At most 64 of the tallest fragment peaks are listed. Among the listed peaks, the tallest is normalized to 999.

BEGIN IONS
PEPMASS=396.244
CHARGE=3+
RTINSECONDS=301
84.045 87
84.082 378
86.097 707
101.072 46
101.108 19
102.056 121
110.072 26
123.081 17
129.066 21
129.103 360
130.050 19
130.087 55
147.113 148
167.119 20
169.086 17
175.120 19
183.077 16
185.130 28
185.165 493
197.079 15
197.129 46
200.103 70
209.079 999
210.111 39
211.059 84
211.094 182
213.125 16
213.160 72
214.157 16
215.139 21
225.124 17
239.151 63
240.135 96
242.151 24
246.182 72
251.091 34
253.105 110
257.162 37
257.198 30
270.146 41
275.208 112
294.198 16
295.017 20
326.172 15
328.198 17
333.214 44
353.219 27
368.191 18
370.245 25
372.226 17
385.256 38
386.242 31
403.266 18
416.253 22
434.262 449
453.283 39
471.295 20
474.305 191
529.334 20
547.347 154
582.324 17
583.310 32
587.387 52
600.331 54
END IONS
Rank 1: KQLTEIAQKK (prob. 99%)
Mods: none
Chemical formula: C52H95N15O16
Calculated mass: 1185.7081 Da
Bond coverage: 8 of 9
Protein: Large ribosomal subunit protein uL11 (rplK, A0A0K2G9T3)
Location: 103-112
Peak assignments:
mz,ion
147.113,y1
275.208,y2
403.266,y3
474.305,y4
587.387,y5
294.198,y5++
257.162,b2
370.245,b3
471.295,b4
600.331,b5
129.103,y1-H2O
130.087,y1-NH3
257.198,y2-H2O
385.256,y3-H2O
386.242,y3-NH3
239.151,b2-H2O
240.135,b2-NH3
353.219,b3-NH3
453.283,b4-H2O
582.324,b5-H2O
583.310,b5-NH3
101.108,a1
328.198,AQK internal
84.045,imm. E-H2O
84.082,imm. K-NH3
86.097,imm. L/I
101.072,imm. Q
102.056,imm. E

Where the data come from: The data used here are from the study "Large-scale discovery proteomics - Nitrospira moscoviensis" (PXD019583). Origin (species): Nitrospira moscoviensis. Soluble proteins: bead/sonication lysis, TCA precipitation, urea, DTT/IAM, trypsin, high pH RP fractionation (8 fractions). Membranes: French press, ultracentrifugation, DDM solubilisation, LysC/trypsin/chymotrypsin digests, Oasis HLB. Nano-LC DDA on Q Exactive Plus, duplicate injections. Recorded for this sample: strain: M-1; genome: NZ_CP011801.1; material: cells; medium: NOB mineral salts medium with nitrite; setting: membrane bioreactor, steady state; extract: membrane protein fraction (DDM solubilised). Proteins were cut into peptides with trypsin.